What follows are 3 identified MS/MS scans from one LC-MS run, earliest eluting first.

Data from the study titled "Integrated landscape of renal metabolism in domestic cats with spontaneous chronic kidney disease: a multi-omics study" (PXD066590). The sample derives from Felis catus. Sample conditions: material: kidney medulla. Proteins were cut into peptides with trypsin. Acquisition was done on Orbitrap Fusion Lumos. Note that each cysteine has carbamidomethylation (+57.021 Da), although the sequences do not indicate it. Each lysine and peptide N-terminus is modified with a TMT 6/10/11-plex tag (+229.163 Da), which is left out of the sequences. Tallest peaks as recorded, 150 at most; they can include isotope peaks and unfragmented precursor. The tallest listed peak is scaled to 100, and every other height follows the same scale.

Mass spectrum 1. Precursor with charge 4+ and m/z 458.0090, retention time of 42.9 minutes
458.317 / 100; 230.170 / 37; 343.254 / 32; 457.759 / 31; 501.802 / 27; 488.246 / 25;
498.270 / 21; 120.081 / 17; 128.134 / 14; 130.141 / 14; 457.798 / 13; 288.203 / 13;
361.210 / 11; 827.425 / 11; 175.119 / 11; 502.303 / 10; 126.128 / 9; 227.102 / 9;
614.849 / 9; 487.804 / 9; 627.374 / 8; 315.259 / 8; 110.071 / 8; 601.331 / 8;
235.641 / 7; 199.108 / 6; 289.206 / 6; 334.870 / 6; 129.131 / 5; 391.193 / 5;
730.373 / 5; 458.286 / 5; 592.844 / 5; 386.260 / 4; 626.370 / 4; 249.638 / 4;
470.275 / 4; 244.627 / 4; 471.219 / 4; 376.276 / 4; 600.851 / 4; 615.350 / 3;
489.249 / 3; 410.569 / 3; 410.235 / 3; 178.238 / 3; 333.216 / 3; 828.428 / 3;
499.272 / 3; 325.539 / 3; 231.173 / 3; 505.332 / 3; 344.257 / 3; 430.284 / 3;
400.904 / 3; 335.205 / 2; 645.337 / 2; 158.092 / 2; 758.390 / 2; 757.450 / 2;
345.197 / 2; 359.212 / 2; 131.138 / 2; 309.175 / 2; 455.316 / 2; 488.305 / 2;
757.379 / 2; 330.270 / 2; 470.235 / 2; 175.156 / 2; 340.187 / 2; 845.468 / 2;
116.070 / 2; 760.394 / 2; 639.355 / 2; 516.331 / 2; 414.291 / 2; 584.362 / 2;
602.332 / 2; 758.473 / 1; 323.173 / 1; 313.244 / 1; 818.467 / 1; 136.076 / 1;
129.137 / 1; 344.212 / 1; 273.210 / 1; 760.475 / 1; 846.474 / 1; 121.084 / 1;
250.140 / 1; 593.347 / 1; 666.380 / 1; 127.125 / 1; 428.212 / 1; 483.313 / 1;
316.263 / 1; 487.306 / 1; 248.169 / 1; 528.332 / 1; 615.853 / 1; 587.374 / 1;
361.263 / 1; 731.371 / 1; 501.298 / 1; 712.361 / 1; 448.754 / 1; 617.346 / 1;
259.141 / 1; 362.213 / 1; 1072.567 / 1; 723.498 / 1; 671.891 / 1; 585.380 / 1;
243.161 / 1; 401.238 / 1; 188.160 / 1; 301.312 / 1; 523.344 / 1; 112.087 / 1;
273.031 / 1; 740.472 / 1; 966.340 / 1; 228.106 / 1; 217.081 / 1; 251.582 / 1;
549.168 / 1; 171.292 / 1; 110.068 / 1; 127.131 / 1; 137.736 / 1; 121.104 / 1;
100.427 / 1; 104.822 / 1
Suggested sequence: MHFKPELPSER
Assignment confidence: near certain, 99%
Calculated monoisotopic mass: 1828.0071 Da | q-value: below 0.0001 | Source protein: Amine oxidase (MAOA, A0ABI7VU70)
Annotation: 110.071 H immonium, 112.087 R-NH3 immonium, 120.081 F immonium, 121.084 F immonium isotope, 126.128 reporter ion, 127.125 reporter ion, 127.131 reporter ion, 128.134 reporter ion, 129.131 reporter ion, 129.137 reporter ion, 130.141 reporter ion, 131.138 reporter ion, 158.092 y1-NH3, 175.119 y1, 199.108 int(PE-CO), 217.081 int(SE), 227.102 int(PE), 228.106 int(PE) isotope, 230.170 cleaved tag, 231.173 cleaved tag isotope, 244.627 y4++, 249.638 b2++, 250.140 b2++ isotope, 323.173 b3++, 333.216 a1, 334.870 b4+++, 335.205 b4+++ isotope, 340.187 int(PEL), 361.210 b1, 362.213 b1 isotope, 391.193 y3, 410.235 b6+++, 410.569 b6+++ isotope, 455.316 int(KP), 470.235 y4-H2O, 470.275 a2, 471.219 y4-NH3, 488.246 y4, 489.249 y4 isotope, 498.270 b2, 499.272 b2 isotope, 501.802 b4++, 502.303 b4++ isotope, 505.332 int(FK), 584.362 int(KPE), 592.844 y8++, 593.347 y8++ isotope, 601.331 y5, 602.332 y5 isotope, 614.849 b6++, 615.350 b6++ isotope, 615.853 b6++ 2nd isotope, 617.346 a3, 645.337 b3, 666.380 y9++, 712.361 y6-H2O, 730.373 y6, 731.371 y6 isotope, 827.425 y7, 828.428 y7 isotope

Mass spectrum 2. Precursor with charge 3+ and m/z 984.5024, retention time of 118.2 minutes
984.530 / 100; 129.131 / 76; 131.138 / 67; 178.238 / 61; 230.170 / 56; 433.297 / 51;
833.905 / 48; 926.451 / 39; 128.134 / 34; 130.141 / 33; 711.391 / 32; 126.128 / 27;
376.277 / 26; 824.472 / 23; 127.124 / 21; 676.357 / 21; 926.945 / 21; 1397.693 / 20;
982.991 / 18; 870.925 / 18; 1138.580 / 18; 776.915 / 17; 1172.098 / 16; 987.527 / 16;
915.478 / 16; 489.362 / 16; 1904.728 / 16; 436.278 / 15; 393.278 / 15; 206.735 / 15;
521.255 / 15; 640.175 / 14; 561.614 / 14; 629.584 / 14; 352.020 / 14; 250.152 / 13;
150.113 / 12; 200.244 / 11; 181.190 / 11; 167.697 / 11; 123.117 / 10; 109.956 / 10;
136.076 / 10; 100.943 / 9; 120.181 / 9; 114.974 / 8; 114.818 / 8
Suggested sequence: FSPDGNRFATASADGQIYIYDGK
Assignment confidence: very likely, 90%
Calculated monoisotopic mass: 2950.4867 Da | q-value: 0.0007 | Source protein: WD repeat domain 1 (WDR1, A0ABI7ZXA9)
Annotation: 126.128 reporter ion, 127.124 reporter ion, 128.134 reporter ion, 129.131 reporter ion, 130.141 reporter ion, 131.138 reporter ion, 136.076 Y immonium, 230.170 cleaved tag, 376.277 y1, 433.297 y2, 436.278 a2, 676.357 b4, 711.391 y4, 824.472 y5, 833.905 b14++, 926.451 b16++, 926.945 b16++ isotope, 987.527 y6, 1138.580 y19++

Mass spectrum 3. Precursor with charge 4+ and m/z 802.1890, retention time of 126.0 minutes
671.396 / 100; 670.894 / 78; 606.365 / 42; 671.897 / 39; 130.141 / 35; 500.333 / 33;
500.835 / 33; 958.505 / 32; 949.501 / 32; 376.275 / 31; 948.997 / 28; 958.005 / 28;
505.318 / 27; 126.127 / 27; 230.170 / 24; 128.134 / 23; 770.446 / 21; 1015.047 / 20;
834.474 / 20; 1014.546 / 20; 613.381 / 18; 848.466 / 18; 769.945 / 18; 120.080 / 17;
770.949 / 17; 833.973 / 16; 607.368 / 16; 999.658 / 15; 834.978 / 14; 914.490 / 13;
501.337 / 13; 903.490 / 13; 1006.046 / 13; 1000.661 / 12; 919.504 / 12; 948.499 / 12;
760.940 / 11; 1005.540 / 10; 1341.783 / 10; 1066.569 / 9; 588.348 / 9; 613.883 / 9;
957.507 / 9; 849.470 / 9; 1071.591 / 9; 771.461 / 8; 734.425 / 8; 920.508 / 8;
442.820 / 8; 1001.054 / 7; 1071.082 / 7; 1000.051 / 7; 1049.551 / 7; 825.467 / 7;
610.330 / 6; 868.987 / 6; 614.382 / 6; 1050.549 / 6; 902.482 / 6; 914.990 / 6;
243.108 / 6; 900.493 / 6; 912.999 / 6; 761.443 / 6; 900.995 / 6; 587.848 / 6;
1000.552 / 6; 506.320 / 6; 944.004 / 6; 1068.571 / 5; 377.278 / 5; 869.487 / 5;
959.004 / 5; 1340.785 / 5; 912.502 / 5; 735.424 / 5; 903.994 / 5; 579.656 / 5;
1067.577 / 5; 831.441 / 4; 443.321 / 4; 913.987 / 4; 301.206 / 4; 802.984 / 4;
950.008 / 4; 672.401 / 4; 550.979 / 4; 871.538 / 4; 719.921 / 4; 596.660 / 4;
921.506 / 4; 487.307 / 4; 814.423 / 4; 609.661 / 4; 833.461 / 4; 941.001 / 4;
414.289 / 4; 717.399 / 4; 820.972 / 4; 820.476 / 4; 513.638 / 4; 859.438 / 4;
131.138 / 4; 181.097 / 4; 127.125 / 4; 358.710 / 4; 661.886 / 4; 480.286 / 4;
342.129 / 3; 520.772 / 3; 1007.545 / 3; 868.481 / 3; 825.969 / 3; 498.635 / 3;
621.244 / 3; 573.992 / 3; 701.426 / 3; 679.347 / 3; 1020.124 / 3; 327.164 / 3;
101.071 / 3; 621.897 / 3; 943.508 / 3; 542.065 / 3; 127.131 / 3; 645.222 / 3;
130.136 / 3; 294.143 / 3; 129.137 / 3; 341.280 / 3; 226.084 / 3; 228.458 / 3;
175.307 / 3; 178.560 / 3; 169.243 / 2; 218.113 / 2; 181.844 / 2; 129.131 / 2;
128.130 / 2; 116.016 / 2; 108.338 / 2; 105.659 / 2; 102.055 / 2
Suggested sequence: AILKDPEDPTQCSLLFANQTEK
Assignment confidence: near certain, 99%
Calculated monoisotopic mass: 3204.7309 Da | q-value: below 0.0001 | Source protein: NADH-cytochrome b5 reductase (CYB5R1, A0ABI7XJ57)
Annotation: 101.071 Q immonium, 102.055 E immonium, 120.080 F immonium, 126.127 reporter ion, 127.125 reporter ion, 127.131 reporter ion, 128.130 reporter ion, 128.134 reporter ion, 129.131 reporter ion, 129.137 reporter ion, 130.136 reporter ion, 130.141 reporter ion, 131.138 reporter ion, 230.170 cleaved tag, 243.108 int(NQ), 301.206 b1, 327.164 int(PTQ), 342.129 int(DPE), 358.710 y4-H2O++, 376.275 y1, 377.278 y1 isotope, 414.289 b2, 442.820 b4++, 443.321 b4++ isotope, 487.307 y2-H2O, 500.333 b5++, 500.835 b5++ isotope, 501.337 b5++ 2nd isotope, 505.318 y2, 506.320 y2 isotope, 606.365 y3, 607.368 y3 isotope, 613.381 b7++, 613.883 b7++ isotope, 614.382 b7++ 2nd isotope, 661.886 b8-H2O++, 670.894 b8++, 671.396 b8++ isotope, 671.897 b8++ 2nd isotope, 672.401 b8++ 3rd isotope, 717.399 y4-NH3, 734.425 y4, 735.424 y4 isotope, 760.940 b10-H2O++, 761.443 b10-H2O++ isotope, 769.945 b10++, 770.446 b10++ isotope, 770.949 b10++ 2nd isotope, 825.467 b11-NH3++, 825.969 b11-NH3++ isotope, 831.441 y5-NH3, 833.973 b11++, 834.474 b11++ isotope, 834.978 b11++ 2nd isotope, 848.466 y5, 849.470 y5 isotope, 902.482 y6-NH3, 913.987 b12++, 919.504 y6, 920.508 y6 isotope, 921.506 y6 2nd isotope, 948.499 b13-H2O++, 948.997 b13-NH3++, 949.501 b13-NH3++ isotope, 950.008 b13-NH3++ 2nd isotope, 957.507 b13++, 999.658 b5, 1000.661 b5 isotope, 1005.540 b14-NH3++, 1006.046 b14-NH3++ isotope, 1049.551 y7-NH3, 1050.549 y7-NH3 isotope, 1066.569 y7, 1067.577 y7 isotope, 1068.571 y7 2nd isotope, 1340.785 b8